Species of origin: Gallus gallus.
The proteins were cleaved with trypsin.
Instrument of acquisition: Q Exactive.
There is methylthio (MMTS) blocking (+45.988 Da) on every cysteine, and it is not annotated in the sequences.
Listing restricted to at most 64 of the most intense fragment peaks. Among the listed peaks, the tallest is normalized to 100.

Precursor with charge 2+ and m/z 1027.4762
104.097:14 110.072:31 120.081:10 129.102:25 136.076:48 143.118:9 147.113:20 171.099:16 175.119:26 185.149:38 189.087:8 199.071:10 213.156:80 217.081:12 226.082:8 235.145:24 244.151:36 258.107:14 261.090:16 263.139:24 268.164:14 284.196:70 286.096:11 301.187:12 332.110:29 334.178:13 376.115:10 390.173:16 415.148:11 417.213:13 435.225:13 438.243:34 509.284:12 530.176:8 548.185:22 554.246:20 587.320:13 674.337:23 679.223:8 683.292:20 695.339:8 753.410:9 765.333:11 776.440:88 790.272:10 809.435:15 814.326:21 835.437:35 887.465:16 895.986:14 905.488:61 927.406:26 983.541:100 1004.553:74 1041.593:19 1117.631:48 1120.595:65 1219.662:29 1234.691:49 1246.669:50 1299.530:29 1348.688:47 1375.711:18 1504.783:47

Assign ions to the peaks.
ion	m/z
y1 +K	147.113
y3 +GP	301.187
y4 +H	438.243
y5 +A	509.284
y8 +PVA	776.440
y9 +E	905.488
y10 +V	1004.553
y11 +L	1117.631
y12 +E	1246.669
y13 +E	1375.711
b2 +DT	217.081
b5 +SED	548.185
b6 +M	679.223
y1-H2O	129.102
y9-H2O	887.465
b2-H2O	199.071
b4-H2O	415.148
b5-H2O	530.176
a2	189.087
PVA internal	268.164
SED internal	332.110
EDM internal	376.115
immonium H	110.072

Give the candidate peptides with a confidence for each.
DTSEDMEELVEPVAAHGPK, high, 99%
Likely interfering peptide: YVATLGVEVHPLVFHTNR, charge 2, m/z 1026.56; its peaks: y1 175.119, b2 263.139, b3 334.178, b4 435.225, y5 674.337, y8 983.541, y9 1120.595, y10 1219.662